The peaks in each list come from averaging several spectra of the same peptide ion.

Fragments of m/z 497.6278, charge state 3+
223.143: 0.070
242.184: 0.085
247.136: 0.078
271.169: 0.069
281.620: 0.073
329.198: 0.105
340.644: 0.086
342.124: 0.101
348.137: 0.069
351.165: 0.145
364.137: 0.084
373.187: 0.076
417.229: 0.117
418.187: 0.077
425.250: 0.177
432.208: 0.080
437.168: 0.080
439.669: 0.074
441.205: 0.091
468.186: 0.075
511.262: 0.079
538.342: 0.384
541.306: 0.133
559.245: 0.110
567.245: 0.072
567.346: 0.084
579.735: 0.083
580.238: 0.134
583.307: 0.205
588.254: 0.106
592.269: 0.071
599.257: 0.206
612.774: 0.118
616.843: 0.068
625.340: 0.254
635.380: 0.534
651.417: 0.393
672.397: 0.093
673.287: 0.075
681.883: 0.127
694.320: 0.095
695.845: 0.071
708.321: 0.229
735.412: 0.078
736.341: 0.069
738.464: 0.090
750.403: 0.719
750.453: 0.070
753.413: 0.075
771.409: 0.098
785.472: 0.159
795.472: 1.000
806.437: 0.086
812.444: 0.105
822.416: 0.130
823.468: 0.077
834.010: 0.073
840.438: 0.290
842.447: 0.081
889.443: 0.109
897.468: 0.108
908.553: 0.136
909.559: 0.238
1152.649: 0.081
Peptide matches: {"KLPDEIGSIIHLR": "99%"}
Formula: C67H115N19O19
Share of listed intensity explained: 44%
Cleavages seen: 9 of 12
Fragment annotation:
425.250  y3
538.342  y4
651.417  y5
738.464  y6
795.472  y7
908.553  y8
1152.649  y10
625.340  y11++
417.229  y11+++
681.883  y12++
242.184  b2
583.307  b5
753.413  b7
840.438  b8
271.169  y2-NH3
616.843  y11-NH3++
735.412  b7-H2O
822.416  b8-H2O
812.444  a8
342.124  PDE internal
599.257  PDEIGS internal

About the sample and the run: The sample was taken from Zea mays. MS/MS fragmentation: CID.